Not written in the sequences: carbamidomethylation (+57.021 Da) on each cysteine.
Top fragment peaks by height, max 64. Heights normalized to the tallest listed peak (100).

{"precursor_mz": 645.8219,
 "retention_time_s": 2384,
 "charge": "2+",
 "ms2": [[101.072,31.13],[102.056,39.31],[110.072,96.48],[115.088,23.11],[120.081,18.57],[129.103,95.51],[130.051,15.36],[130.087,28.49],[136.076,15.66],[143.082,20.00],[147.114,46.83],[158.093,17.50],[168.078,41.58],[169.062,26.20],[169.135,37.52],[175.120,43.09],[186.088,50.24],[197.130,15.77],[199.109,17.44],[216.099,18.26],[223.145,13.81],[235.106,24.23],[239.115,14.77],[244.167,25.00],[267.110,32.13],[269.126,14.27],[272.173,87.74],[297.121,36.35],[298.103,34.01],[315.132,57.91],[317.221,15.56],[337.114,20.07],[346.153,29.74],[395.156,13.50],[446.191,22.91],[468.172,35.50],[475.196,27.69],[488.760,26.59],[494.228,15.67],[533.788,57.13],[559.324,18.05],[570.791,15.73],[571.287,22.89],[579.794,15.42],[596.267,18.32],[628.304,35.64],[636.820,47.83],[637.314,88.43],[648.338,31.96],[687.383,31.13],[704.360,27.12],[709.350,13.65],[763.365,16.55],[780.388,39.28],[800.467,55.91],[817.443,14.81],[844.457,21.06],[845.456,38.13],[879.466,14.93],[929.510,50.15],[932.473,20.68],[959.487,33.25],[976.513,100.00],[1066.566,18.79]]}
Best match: QGEPVALKPTDN with a sodium ion in place of a proton (+21.982 Da); the site is not settled [very likely, 90%]
From protein: Uncharacterized protein (CAALFM_C603130WA, A0A1D8PQ38); Protein positions: 52-63; Protein's organism: Candida albicans; Measured neutral mass: 1289.629 Da
Peak identities:
101.072 → a1
102.056 → Imm-E
158.093 → a2
168.078 → b2-H2O
169.062 → b2-NH3
186.088 → b2
297.121 → b3-H2O
298.103 → b3-NH3
315.132 → b3
395.156 → b4-NH3
468.172 → y4
488.760 → y9++
494.228 → b5-NH3
570.791 → b11-H2O++
571.287 → b11-NH3++
579.794 → b11++
596.267 → y5
636.820 → parent-H2O++
637.314 → parent-NH3++
709.350 → y6
763.365 → y7-NH3
780.388 → y7
879.466 → y8
959.487 → y9-NH3
976.513 → y9

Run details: The sample originates from Candida albicans. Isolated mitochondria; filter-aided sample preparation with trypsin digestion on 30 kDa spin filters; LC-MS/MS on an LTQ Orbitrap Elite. Experimental condition: material: isolated mitochondria; extract: FASP trypsin digest. For digestion, trypsin was used. The mass spectrometer used was LTQ Orbitrap Elite, with HCD as the fragmentation method.